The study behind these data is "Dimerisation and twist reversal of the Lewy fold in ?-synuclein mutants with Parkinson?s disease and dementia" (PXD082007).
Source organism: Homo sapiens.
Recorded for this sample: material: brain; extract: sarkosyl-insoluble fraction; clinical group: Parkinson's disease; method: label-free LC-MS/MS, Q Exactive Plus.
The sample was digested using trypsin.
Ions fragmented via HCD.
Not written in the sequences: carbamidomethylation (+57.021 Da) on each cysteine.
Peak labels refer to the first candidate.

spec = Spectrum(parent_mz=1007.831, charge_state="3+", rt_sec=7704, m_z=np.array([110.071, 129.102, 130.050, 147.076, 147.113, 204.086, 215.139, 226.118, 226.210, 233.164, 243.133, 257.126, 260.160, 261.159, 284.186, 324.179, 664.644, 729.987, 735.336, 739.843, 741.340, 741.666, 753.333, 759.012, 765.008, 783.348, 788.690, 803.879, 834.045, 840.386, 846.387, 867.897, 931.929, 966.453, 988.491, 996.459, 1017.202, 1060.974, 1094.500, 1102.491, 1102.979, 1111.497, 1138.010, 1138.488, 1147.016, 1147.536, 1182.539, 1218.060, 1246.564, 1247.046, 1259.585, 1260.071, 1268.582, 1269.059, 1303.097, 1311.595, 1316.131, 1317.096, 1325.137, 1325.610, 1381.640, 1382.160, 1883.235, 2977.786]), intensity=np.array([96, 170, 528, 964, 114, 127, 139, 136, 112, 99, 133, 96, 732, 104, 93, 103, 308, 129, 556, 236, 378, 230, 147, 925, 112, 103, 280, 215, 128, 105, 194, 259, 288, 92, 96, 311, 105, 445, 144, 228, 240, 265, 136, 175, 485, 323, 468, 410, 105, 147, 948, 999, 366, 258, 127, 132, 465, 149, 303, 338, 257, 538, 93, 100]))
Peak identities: 110.071 is imm. H; 130.050 is y1-17; 147.076 is y1; 215.139 is internal-TL; 243.133 is y2-17; 260.160 is y2; 739.843 is b12^2; 803.879 is b13^2; 867.897 is b14^2; 931.929 is b15^2; 966.453 is b8; 996.459 is b16^2; 1060.974 is b17^2; 1094.500 is b9; 1102.491 is b18-18^2; 1102.979 is b18-17^2; 1111.497 is b18^2; 1138.010 is b19-18^2; 1138.488 is b19-17^2; 1147.016 is b19^2; 1182.539 is b20^2; 1218.060 is b21^2; 1259.585 is b22-18^2; 1260.071 is b22-17^2; 1268.582 is b22^2; 1316.131 is b23-18^2; 1325.137 is b23^2; 1381.640 is b24^2
Suggested sequence: RAACEQLHQQQQQQQEETAAATLLLQ
Estimated confidence: confident, 99%
Monoisotopic mass: 3020.4734 Da | Matched intensity: 59% | Backbone bonds with an ion: 16 of 25 | Organism: Homo sapiens | Residues the ladder does not order: R1-H8